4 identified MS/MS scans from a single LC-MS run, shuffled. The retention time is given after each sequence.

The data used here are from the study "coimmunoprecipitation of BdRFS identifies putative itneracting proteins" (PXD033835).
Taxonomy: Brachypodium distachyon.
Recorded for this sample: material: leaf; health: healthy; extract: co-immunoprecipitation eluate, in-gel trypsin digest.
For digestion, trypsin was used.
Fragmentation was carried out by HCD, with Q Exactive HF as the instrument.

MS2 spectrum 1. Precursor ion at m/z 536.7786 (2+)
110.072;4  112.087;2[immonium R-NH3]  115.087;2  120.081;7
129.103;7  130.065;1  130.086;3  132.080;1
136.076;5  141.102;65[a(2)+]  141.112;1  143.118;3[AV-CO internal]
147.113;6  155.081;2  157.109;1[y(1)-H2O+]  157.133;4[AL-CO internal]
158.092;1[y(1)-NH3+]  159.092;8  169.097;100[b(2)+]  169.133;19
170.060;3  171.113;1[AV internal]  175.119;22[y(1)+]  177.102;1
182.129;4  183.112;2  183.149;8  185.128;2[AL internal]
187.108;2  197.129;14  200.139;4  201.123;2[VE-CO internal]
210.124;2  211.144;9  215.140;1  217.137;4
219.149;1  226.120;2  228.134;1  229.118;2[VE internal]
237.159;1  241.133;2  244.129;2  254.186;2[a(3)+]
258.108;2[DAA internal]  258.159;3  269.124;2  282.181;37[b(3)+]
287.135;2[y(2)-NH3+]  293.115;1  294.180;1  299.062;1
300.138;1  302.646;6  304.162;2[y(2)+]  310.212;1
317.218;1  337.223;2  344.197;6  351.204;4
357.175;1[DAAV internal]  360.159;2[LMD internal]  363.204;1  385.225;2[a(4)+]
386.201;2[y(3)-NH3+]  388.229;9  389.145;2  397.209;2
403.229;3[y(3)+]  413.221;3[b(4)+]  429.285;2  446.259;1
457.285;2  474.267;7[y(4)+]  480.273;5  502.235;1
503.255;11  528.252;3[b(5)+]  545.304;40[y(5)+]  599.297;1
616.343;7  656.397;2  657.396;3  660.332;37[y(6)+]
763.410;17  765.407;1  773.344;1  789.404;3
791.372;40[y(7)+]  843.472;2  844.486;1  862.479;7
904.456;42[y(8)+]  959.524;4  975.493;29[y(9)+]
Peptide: PALMDAAVER, probability 99%
Elution time: 22.3 minutes

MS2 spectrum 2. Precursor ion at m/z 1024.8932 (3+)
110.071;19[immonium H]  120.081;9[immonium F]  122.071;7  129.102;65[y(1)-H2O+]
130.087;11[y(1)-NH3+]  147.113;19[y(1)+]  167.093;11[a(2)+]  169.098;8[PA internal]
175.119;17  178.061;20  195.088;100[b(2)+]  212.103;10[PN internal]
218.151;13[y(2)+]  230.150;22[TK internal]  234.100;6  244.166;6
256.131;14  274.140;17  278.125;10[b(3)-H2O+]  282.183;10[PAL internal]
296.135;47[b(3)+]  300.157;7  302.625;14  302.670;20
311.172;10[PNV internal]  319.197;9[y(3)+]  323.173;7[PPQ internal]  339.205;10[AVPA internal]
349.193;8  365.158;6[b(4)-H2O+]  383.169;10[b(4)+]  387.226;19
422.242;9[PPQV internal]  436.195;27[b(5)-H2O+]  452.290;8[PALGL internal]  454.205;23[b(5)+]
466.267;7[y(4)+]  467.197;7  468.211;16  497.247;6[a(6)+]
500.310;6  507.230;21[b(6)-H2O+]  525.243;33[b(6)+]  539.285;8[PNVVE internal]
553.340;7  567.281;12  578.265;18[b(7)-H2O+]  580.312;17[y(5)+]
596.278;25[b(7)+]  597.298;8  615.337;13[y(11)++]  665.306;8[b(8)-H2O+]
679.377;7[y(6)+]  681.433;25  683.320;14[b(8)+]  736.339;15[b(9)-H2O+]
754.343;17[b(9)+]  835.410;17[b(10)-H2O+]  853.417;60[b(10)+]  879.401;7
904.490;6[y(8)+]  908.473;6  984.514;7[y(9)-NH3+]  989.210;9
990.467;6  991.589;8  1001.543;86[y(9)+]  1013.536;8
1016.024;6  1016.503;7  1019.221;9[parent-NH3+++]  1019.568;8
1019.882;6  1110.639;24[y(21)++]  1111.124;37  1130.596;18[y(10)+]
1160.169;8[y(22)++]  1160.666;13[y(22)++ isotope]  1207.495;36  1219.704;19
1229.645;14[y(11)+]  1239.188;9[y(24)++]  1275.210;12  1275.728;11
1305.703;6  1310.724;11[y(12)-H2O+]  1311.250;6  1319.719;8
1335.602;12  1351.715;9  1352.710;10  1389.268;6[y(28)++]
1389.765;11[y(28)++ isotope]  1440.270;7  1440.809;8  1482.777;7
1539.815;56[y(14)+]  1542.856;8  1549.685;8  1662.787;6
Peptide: GHTSAAASAVPALGLTKPNVVEPPQVNFTAK, probability 99%
Elution time: 23.4 minutes

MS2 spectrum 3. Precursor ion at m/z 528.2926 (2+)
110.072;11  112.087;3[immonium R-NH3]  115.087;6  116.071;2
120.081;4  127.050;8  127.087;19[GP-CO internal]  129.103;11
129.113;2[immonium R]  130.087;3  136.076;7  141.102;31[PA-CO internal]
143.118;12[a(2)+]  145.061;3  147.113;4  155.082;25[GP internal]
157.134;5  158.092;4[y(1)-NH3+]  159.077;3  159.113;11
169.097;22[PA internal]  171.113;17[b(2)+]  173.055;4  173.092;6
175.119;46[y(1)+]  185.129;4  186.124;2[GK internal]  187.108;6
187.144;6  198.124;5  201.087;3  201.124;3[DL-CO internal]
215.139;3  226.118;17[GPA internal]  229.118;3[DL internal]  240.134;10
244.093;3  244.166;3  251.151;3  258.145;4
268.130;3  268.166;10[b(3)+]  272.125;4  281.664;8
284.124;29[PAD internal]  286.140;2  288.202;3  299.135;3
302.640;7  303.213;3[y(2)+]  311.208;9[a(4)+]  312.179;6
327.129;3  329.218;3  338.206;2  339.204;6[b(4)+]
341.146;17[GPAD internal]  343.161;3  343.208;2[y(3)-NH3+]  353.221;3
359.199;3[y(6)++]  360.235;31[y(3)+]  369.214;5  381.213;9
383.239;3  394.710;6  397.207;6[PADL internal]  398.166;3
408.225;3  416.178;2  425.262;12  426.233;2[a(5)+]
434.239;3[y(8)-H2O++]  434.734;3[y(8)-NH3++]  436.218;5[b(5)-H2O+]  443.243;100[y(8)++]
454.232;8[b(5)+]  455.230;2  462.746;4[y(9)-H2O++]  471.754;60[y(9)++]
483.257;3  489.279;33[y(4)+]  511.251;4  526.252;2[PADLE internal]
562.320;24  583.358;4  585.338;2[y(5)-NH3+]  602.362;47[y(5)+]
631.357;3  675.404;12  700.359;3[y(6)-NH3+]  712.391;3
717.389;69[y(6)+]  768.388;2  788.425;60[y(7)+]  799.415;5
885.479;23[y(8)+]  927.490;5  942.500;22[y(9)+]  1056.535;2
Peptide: LGPADLEGKR, probability 90%
Elution time: 13.3 minutes

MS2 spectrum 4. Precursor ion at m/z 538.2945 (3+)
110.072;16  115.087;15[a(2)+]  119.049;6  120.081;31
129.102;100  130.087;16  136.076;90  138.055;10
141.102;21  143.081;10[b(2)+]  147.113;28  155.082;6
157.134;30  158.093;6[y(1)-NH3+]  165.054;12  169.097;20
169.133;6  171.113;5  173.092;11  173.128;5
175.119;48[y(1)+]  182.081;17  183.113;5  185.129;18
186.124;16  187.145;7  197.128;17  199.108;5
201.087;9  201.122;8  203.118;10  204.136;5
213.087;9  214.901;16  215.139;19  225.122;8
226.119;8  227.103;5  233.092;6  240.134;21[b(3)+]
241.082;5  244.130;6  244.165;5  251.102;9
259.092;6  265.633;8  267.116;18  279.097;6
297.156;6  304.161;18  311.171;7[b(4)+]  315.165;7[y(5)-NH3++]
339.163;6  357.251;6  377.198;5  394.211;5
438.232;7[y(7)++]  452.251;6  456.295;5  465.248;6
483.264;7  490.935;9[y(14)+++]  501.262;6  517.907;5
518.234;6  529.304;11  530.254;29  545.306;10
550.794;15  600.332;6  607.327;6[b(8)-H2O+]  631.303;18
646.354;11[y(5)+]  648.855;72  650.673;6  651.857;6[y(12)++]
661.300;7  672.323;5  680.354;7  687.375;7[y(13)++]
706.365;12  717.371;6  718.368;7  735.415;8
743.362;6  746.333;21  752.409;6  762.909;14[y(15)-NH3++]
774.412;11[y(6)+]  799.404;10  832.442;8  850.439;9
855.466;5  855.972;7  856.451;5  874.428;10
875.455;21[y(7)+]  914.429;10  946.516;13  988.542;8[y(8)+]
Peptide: AAPAAATALTQDDLKR, probability 99%
Elution time: 12.5 minutes